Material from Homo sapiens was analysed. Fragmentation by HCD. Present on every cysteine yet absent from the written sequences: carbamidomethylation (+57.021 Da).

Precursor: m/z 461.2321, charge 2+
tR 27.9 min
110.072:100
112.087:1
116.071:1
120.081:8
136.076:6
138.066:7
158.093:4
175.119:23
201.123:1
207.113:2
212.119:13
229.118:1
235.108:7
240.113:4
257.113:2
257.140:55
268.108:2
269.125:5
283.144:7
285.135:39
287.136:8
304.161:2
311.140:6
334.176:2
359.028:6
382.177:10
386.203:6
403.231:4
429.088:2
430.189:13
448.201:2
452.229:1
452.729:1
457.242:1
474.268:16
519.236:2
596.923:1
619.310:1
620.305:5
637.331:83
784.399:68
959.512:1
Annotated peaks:
175.119  y1
304.161  y2
403.231  y3
474.268  y4
637.331  y5
784.399  y6
285.135  b2
448.201  b3
519.236  b4
158.093  y1-NH3
287.136  y2-NH3
386.203  y3-NH3
457.242  y4-NH3
620.305  y5-NH3
430.189  b3-H2O
257.140  a2
452.229  precursor-H2O++
201.123  internal VE-CO
207.113  internal YA-CO
229.118  internal VE
235.108  internal YA
283.144  internal FY-CO
311.140  internal FY
334.176  internal YAV
382.177  internal FYA
110.072  Imm-H
112.087  Imm-R-NH3
120.081  Imm-F
136.076  Imm-Y
452.729  precursor-H2O++ 13C
Likeliest peptide: HFYAVER [99%]
Modified residues: none; Mass error: -0.9 ppm; Backbone bonds with an ion: 6 of 6; Source protein: Thyroid receptor-interacting protein 6 (TRIP6, Q15654); Location: 318-324; Protein's organism: Homo sapiens